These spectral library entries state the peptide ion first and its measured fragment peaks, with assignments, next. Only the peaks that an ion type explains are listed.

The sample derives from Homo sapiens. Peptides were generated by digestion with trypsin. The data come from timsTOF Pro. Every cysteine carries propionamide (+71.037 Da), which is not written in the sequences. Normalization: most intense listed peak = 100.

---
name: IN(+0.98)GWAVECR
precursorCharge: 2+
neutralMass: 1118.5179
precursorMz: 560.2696
mzs: [229.120, 244.107, 286.140, 332.141, 349.167, 359.134, 417.700, 430.170, 437.210, 454.212, 460.197, 461.184, 472.221, 478.208, 543.257, 577.276, 648.312, 834.391, 891.416, 1006.441]
intensities: [5, 2, 8, 4, 14, 7, 2, 3, 2, 2, 3, 2, 5, 19, 8, 50, 100, 10, 52, 49]
label: ["b2", "int. GW", "b3", "y2-NH3", "y2", "int. N(+0.98)GW", "y6++", "int. N(+0.98)GWA", "y7-H2O++", "b4-H2O", "y3-H2O", "y3-NH3", "b4", "y3", "b5", "y4", "y5", "y6", "y7", "y8"]
Estimated probability: 99%

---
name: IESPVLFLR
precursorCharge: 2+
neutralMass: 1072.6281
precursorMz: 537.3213
mzs: [215.140, 284.161, 288.200, 330.168, 372.745, 407.254, 407.752, 409.201, 416.258, 418.247, 435.269, 531.329, 548.357, 647.428, 744.477, 813.491, 831.510, 942.543, 960.549]
intensities: [6, 4, 3, 6, 19, 4, 4, 2, 9, 8, 15, 3, 39, 17, 64, 4, 100, 4, 27]
label: ["a2", "int. SPV", "y2", "b3", "y6++", "y7-H2O++", "y7-NH3++", "b4-H2O", "y7++", "y3-NH3", "y3", "y4-NH3", "y4", "y5", "y6", "y7-H2O", "y7", "y8-H2O", "y8"]
Estimated probability: 99%

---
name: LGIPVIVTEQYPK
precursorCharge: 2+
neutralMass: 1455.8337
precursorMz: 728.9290
mzs: [197.128, 244.170, 284.198, 310.214, 359.159, 367.234, 407.230, 409.282, 480.320, 522.225, 535.291, 578.322, 587.329, 593.405, 639.373, 643.876, 644.373, 664.341, 765.377, 864.445, 977.527, 1076.595, 1173.651]
intensities: [5, 8, 9, 24, 5, 12, 9, 17, 10, 3, 14, 6, 87, 5, 4, 5, 7, 4, 70, 83, 100, 19, 62]
label: ["int. PV", "y2", "b3", "int. IPV", "int. TEQ", "int. GIPV", "y3", "int. PVIV", "b5", "int. TEQY", "y4", "y10-H2O++", "y10++", "b6", "int. PVIVTE", "y11++", "y11++ isotope", "y5", "y6", "y7", "y8", "y9", "y10"]
Estimated probability: 99%